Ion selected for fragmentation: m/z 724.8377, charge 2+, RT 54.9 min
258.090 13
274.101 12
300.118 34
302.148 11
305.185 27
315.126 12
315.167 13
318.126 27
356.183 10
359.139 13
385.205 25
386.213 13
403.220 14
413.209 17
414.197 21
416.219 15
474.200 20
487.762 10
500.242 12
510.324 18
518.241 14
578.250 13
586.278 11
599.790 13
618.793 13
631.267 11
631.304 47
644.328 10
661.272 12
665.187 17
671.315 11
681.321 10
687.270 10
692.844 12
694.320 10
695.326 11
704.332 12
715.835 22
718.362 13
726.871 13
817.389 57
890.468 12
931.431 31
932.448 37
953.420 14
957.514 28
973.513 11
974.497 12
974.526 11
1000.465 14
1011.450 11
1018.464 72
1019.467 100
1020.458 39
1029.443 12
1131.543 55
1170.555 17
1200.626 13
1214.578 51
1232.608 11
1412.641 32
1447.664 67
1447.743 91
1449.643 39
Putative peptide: TDTISNWYYSAK
Estimated probability: 0.99
Modifications: none | Elemental formula: C66H93N15O22 | Theoretical neutral mass: 1447.6620 Da | Explained intensity: 35% | Cleavages seen: 7 of 11 | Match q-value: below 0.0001 | Protein: DUF3078 domain-containing protein (SAMN05444388_101411, A0A1M5GH43) | Protein's organism: Flavobacterium johnsoniae | Measured neutral mass: 1447.661 Da | Stretches of unproven order: T1-D2, S10-K12
Assigned peaks:
305.185 y3
631.304 y5
817.389 y6
931.431 y7
1018.464 y8
1131.543 y9
1232.608 y10
318.126 b3
518.241 b5
1000.465 y8-18
1214.578 y10-18
300.118 b3-18
413.209 b4-18
500.242 b5-18
715.835 precursor-18(2+)
315.167 int ISN

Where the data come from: This one is from Flavobacterium johnsoniae. Sample details: medium: CYE medium. Peptides were produced with trypsin as the protease. Instrument for these spectra: timsTOF Pro.